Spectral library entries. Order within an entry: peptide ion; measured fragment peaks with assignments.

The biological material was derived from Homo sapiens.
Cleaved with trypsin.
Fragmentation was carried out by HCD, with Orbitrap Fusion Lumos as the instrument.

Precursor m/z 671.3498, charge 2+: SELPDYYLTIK
120.081	4
129.102	7 <y1-H2O>
130.086	3 <y1-NH3>
136.076	7 <Y immonium>
147.112	6 <y1>
159.092	2
173.128	4
175.119	2
185.092	2 <int. PD-CO>
186.087	2
189.087	15 <a2>
199.180	2
201.123	3
213.087	4 <int. PD>
215.139	3 <int. LT>
217.082	54 <b2>
330.166	7 <b3>
361.027	4
361.245	5 <y3>
363.024	2
446.235	2
457.240	3
474.329	2 <y4>
506.771	38 <y8++>
523.257	3
539.213	3 <int. PDYY>
559.322	2
560.279	3
563.313	11 <y9++>
573.389	3
573.658	3
579.293	5
589.309	2
592.266	2
624.301	2
625.202	2
625.250	2
630.357	3
636.639	3
637.390	5 <y5>
641.326	2
652.299	6 <int. PDYYL>
653.288	2
712.683	2
725.349	3
735.336	9
753.349	4 <int. PDYYLT>
800.455	17 <y6>
822.409	3
846.420	3
847.449	3
848.422	8
866.424	3
891.421	3
915.483	14 <y7>
933.454	2
994.516	2 <y8-H2O>
1012.535	100 <y8>
1061.525	2
1095.526	2
1096.508	2
1097.522	4
1125.619	14 <y9>
1203.417	2
Assignment confidence: confident

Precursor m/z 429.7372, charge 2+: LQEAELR
102.055	13 <E immonium>
110.071	6
113.071	6
120.081	5
129.102	24
131.081	9
131.118	16
133.043	9
136.075	33
143.118	8
147.113	9
157.133	5
159.076	10
167.055	11
169.133	5
171.149	20
175.119	24 <y1>
181.544	17
185.128	5
187.144	8
197.129	7
199.144	8
201.123	7
215.138	14
223.107	6
225.124	6 <b2-NH3>
229.118	5
242.149	14 <b2>
246.127	5
248.070	6
258.145	6
276.155	8
288.203	23 <y2>
326.169	8
359.028	24
360.029	72
364.190	15 <y6-H2O++>
397.746	5
400.228	6
415.711	6
417.246	5 <y3>
420.742	10
443.281	5
445.218	12
472.276	55
488.282	21 <y4>
499.298	8
500.300	14
503.258	8
537.293	6
587.303	21
590.343	5
594.310	14
599.317	11 <y5-H2O>
616.359	12
617.326	100 <y5>
659.330	16
660.331	53
665.347	21
700.386	27
724.665	5
728.357	31 <y6-NH3>
745.385	26 <y6>
764.414	9
Assignment confidence: confident